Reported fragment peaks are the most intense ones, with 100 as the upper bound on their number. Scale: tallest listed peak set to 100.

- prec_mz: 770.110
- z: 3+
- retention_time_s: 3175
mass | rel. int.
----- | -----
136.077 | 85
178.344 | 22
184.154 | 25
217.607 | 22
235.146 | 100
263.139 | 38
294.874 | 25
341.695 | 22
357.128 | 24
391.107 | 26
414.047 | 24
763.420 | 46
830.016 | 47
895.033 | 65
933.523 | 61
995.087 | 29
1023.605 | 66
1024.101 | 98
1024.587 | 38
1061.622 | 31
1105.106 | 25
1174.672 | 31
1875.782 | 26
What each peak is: 136.08 -> imm. Y, 235.15 -> a2, 263.14 -> b2, 763.42 -> y6, 895.03 -> y16++, 933.52 -> y8, 995.09 -> y18++, 1023.61 -> y19++, 1024.10 -> y19++ 13C, 1061.62 -> y9
Suggested sequence: VYGSLMGLLTVLKGLPLTYNR
Probability correct: 90%
Modified residues: none
Formula: C107H178N26O28S
Bonds covered: 6 of 20
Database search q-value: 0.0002
Protein match: Argininosuccinate lyase (argH, A0A4V0YQY8)
Precursor neutral mass: 2307.308 Da
Stretches of unproven order: V1-Y2, S4-L5, M6-L12, G14-L15, P16-R21

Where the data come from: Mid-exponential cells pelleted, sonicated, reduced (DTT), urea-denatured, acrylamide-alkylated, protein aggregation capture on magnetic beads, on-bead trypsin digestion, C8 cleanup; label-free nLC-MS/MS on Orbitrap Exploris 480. Experimental condition: material: cells; genotype: wild type; treatment: electron donor: ethanol; dose: 20 mM; medium: sulfate basal medium with cobalt and vitamin B12; time: mid-exponential phase. Cleavage enzyme: trypsin. Mass spectrometer: Orbitrap Exploris 480. Fragmentation method: HCD.